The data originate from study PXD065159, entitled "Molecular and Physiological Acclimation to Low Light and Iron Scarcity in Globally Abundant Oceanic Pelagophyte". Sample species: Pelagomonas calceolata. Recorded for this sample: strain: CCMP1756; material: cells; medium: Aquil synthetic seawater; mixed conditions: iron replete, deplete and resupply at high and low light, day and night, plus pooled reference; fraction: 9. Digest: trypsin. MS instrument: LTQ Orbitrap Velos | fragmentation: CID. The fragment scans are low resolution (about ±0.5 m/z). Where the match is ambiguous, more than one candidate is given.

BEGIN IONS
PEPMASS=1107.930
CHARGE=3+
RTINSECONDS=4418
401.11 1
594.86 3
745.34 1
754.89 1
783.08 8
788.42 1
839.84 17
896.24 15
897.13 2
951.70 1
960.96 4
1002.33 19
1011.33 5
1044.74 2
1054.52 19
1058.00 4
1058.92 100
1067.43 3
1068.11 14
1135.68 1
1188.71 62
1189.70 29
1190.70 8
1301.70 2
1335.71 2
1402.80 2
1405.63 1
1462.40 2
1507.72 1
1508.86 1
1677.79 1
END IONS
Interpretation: [TMT6plex]-LGYTDDQIAETAGLLETIPPPAAVAALPER
Conf.: 0.90
Chemical formula: C146[13C]4H242N35[15N]O48
Matched intensity: 82%
Backbone bonds with an ion: 9 of 29
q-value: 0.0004
From protein: Uncharacterized protein (PCAL00307_LOCUS3155, A0A7S3ZMI2)
Protein's organism: Pelagomonas calceolata
Stretches of unproven order: L1-A9, T11-A12, P19-R30
Annotation:
ion	m/z
y12 2+	594.86
b13 2+	783.08
b14 2+	839.84
b15 2+	896.24
b16 2+	960.96
b17-H2O 2+	1002.33
b17 2+	1011.33
y21 2+	1058.92
b18 2+	1067.43
y12	1188.71
y12 iso1	1189.70
y13	1301.70
b10	1335.71
y14	1402.80
b12	1507.72
b14	1677.79